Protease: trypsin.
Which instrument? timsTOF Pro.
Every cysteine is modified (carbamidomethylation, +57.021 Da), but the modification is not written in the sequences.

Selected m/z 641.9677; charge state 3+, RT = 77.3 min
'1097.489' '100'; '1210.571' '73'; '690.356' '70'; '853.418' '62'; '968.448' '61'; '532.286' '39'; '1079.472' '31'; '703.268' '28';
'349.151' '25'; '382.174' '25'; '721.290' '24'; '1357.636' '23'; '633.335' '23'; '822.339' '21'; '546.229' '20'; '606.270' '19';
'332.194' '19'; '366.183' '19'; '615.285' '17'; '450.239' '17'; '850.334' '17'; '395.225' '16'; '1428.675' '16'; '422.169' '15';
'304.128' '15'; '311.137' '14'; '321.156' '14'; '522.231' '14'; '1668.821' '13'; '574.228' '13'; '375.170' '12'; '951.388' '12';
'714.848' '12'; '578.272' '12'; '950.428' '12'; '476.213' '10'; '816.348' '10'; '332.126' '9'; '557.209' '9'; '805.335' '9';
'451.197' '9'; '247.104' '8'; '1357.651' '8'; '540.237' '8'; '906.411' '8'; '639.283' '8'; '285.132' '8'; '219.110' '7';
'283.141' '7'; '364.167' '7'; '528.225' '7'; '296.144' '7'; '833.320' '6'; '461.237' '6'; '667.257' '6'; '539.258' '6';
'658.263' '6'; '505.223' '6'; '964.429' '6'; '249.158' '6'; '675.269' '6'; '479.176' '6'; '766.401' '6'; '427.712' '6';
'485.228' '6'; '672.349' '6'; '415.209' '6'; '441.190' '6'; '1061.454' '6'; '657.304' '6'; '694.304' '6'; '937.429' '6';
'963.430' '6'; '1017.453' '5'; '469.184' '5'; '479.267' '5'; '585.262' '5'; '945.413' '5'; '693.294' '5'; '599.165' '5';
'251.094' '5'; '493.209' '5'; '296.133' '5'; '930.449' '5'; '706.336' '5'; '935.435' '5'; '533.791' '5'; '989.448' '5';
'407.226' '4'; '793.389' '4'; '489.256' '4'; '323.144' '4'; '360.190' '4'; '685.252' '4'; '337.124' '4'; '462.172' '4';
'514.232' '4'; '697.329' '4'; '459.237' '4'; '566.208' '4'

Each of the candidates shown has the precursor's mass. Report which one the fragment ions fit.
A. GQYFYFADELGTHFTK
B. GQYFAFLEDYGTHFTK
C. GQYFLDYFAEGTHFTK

B, that is, GQYFAFLEDYGTHFTK.

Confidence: 99%
Labelled peaks:
395.23,y3 +FTK
532.29,y4 +H
633.34,y5 +T
690.36,y6 +G
853.42,y7 +Y
968.45,y8 +D
1097.49,y9 +E
1210.57,y10 +L
1357.64,y11 +F
1428.68,y12 +A
714.85,y12^2
349.15,b3 +GQY
672.35,y6-18
950.43,y8-18
476.21,y8-17^2
1079.47,y9-18
540.24,y9-18^2
706.34,y12-17^2
332.13,b3-17
321.16,a3
283.14,internal YF-28
285.13,internal HF
296.13,internal GTH
311.14,internal YF
332.19,internal AFL
366.18,internal FAF
382.17,internal YFA
461.24,internal AFLE
479.27,internal FAFL